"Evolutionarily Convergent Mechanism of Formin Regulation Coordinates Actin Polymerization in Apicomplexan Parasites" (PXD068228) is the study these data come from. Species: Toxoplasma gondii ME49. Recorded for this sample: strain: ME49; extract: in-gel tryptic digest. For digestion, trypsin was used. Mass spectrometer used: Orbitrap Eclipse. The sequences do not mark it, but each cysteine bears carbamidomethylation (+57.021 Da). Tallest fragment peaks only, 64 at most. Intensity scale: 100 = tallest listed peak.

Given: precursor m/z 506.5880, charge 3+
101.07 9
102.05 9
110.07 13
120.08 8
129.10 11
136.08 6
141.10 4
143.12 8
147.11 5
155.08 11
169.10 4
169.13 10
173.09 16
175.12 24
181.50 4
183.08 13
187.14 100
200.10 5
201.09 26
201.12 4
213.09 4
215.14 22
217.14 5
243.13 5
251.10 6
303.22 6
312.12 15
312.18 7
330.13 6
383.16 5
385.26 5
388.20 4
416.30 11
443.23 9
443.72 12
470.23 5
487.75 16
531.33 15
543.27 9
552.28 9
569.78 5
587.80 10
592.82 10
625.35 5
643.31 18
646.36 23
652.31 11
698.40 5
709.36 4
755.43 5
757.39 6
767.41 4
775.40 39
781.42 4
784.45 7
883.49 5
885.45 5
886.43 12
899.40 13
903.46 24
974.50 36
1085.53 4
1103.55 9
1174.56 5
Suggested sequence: TLEAEAQEDDLKR
Posterior probability: 0.99
Other candidates: none
Elemental formula: C62H104N18O26
Share of listed intensity explained: 73%
Bond coverage: 11 of 12
Protein: cGMP-dependent protein kinase (PKG, A0A125YJK5)
Location: 108-120
Species: Toxoplasma gondii
Interpreted peaks: imm Q at 101.07; imm E at 102.05; int(EA-CO) at 173.09; y1 at 175.12; int(EA-H2O) at 183.08; a2 at 187.14; int(AQ) at 200.10; int(EA) at 201.09; b2 at 215.14; int(LE) at 243.13; y2 at 303.22; int(EAE-H2O) at 312.12; int(EAE) at 330.13; y6++ at 388.20; y3 at 416.30; y7-H2O++ at 443.23; y7-NH3++ at 443.72; y8++ at 487.75; y4 at 531.33; y9-H2O++ at 543.27; y9++ at 552.28; y10++ at 587.80; y11-H2O++ at 643.31; y5 at 646.36; y11++ at 652.31; y6-H2O at 757.39; y6 at 775.40; y7-H2O at 885.45; y7-NH3 at 886.43; y7 at 903.46; y8 at 974.50; y9-H2O at 1085.53; y9 at 1103.55